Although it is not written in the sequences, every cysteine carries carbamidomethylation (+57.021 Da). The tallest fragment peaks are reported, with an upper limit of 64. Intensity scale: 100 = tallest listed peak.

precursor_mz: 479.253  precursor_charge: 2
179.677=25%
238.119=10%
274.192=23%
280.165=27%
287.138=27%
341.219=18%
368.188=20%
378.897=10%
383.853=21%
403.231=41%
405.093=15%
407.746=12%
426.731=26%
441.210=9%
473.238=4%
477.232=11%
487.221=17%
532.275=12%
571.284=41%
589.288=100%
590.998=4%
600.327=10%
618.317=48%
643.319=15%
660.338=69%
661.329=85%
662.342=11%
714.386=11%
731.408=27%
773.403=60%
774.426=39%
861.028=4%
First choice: SPLAGEEVR
Reliability: 0.99
Lower-ranked matches: none close
Modifications: none; Calculated mass: 956.4927 Da; Share of listed intensity explained: 47%; Backbone bonds with an ion: 6 of 8; Observed mass: 956.491 Da; Residues whose order the peaks leave open: S1-P2, V8-R9
What each peak is:
mz,ion
274.19,y(2)
280.17,b(3)-H2O
403.23,y(3)
426.73,y(8)-H2O^2
532.28,y(4)
571.28,y(5)-H2O
589.29,y(5)
660.34,y(6)
773.40,y(7)

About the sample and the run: Origin (species): Ovis aries. enzyme=trypsin. The instrument in this experiment was timsTOF Pro.